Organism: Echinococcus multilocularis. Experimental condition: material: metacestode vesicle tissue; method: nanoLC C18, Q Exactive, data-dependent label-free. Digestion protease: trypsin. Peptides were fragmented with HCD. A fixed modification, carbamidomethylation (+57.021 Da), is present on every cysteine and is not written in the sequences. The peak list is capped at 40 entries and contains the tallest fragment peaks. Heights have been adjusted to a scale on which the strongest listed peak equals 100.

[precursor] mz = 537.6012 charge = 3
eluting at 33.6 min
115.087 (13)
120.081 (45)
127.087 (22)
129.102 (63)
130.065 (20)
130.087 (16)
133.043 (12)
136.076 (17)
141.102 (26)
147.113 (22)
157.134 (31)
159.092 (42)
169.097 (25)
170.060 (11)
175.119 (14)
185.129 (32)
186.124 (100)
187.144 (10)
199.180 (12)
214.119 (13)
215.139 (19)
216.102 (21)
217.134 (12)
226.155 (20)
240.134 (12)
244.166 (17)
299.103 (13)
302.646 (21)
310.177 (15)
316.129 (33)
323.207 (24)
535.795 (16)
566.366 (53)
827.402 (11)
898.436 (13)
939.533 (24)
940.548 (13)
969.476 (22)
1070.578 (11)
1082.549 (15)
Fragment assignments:
mz,ion
147.11,y1 +K
310.18,y2 +Y
827.40,y6
898.44,y7 +A
969.48,y8 +A
1082.55,y9 +I
214.12,b2 +NV
129.10,y1-H2O
130.09,y1-NH3
186.12,a2
136.08,imm Y
159.09,imm W
Putative peptide: NVWEIAAMEKEYK (99%)
Formula: C73H111N17O22S | Bond coverage: 7 of 12 | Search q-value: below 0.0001 | Protein match: Annexin (EmuJ_000193700, A0A087W0H7) | Precursor neutral mass: 1609.782 Da | Order taken from the database: N1-V2, W3-E4, M8-E11